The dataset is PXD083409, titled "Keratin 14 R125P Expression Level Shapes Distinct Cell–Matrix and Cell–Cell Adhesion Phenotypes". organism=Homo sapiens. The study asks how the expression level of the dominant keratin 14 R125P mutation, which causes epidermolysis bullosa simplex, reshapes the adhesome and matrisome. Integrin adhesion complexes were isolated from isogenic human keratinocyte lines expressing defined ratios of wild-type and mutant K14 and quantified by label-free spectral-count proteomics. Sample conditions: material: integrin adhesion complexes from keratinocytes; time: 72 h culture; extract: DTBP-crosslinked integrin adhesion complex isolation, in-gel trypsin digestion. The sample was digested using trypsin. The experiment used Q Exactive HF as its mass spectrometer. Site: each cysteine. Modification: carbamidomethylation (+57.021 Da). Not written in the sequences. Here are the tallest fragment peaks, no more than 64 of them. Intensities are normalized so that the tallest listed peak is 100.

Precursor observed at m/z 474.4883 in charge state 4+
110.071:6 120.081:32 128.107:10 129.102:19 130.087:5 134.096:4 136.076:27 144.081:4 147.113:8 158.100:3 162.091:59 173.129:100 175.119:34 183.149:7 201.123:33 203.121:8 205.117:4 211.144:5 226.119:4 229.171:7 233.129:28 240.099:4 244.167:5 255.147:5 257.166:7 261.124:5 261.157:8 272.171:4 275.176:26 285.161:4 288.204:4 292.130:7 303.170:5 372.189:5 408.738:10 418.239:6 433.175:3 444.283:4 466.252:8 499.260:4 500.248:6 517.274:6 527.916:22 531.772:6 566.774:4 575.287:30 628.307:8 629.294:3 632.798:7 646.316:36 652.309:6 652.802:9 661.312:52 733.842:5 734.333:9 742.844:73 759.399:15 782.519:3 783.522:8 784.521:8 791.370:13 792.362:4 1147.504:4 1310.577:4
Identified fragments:
- Imm-Y, 136.076
- a2, 173.129
- y1, 175.119
- internal LP-CO, 183.149
- b2, 201.123
- internal LP, 211.144
- internal PY-CO, 233.129
- internal PY, 261.124
- y6++, 408.738
- y3, 418.239
- internal PYGD, 433.175
- y7++, 466.252
- y13+++, 527.916
- y8++, 531.772
- y9-NH3++, 566.774
- y9++, 575.287
- y10++, 632.798
- y11-H2O++, 652.309
- y11-NH3++, 652.802
- y11++, 661.312
- y12-H2O++, 733.842
- y12-NH3++, 734.333
- y12++, 742.844
- y13++, 791.370
Putative IDs:
* SILPYGDSMDRIEKDR	near certain, 99%
Calculated monoisotopic mass: 1893.9255 Da
Precursor mass error: -0.7 ppm
Protein match: Collagen alpha-1(XVII) chain (COL17A1, Q9UMD9)
Protein positions: 508-523